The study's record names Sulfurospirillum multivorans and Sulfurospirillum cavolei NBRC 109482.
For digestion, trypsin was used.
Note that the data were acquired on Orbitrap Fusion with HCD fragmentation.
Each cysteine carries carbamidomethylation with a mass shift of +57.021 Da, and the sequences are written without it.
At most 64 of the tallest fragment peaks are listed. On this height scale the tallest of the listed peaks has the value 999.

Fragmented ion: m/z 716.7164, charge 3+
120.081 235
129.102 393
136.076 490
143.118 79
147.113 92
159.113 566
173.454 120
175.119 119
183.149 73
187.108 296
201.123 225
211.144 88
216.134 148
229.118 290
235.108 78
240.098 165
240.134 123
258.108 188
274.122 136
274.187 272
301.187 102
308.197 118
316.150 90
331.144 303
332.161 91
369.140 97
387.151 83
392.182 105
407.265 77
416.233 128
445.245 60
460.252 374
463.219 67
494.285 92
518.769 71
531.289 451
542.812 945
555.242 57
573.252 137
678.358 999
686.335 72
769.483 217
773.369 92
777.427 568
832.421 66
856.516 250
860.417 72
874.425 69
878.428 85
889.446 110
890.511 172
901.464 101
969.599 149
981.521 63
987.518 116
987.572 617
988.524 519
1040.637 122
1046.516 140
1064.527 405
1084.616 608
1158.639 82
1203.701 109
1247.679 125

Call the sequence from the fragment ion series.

From precursor m/z 716.7164 and charge 3+, the neutral mass comes to 2147.127 Da.

y series from the C-terminal end, starting value H2O + H+ (19.018):
y1 175.119: +156.101 = R
y2 274.187: +99.068 = V
y 460.252: +186.065 = a gap that could be W, or A + D, or E + G
y 531.289: +71.037 = A
y 678.358: +147.069 = F
y 777.427: +99.069 = V
y 890.511: +113.084 = L/I
y 987.572: +97.061 = P
y 1084.616: +97.044 = P
y 1247.679: +163.063 = Y
MH+ - last y ion: 900.46 = a gap, not read here

b ions read from the N-terminal end; the starting point is a proton (1.007):
b2 187.108: +186.101 = a gap that could be S + V
b3 316.150: +129.042 = E
b5 573.252: +257.102 = a gap that could be A + W, or C(+57.02) + P, or E + Q
b6 686.335: +113.083 = L/I
b7 773.369: +87.034 = S
b8 901.464: +128.095 = K
b9 1064.527: +163.063 = Y

So far the sequence reads <gap 186.101>E<gap 257.102>LSKYPPLVFA<gap 186.065>VR, with masses in place of the unread parts. L = Leu or Ile.

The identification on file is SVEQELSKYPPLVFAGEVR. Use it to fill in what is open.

186.101: SV, 186.100 by calculation
257.102: QE, 257.101 by calculation
186.065: GE, 186.064 by calculation
Its calculated mass is 2147.126 Da, and the precursor gives 2147.127.

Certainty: confident
Annotated peaks:
m/z 120.081: imm(F)
m/z 136.076: imm(Y)
m/z 159.113: a2
m/z 175.119: y1
m/z 183.149: int(PL-CO)
m/z 187.108: b2
m/z 201.123: int(LS)
m/z 211.144: int(PL)
m/z 216.134: int(SK)
m/z 229.118: int(VE)
m/z 240.098: int(EQ-H2O)
m/z 258.108: int(EQ)
m/z 274.187: y2
m/z 308.197: int(PPL)
m/z 316.150: b3
m/z 369.140: int(EQE-H2O)
m/z 387.151: int(EQE)
m/z 407.265: int(PPLV)
m/z 460.252: y4
m/z 494.285: y9(2+)
m/z 531.289: y5
m/z 542.812: y10(2+)
m/z 555.242: b5-H2O
m/z 573.252: b5
m/z 678.358: y6
m/z 686.335: b6
m/z 773.369: b7
m/z 777.427: y7
m/z 890.511: y8
m/z 901.464: b8
m/z 981.521: y17(2+)
m/z 987.518: b18(2+)
m/z 987.572: y9
m/z 1046.516: b9-H2O
m/z 1064.527: b9
m/z 1084.616: y10
m/z 1247.679: y11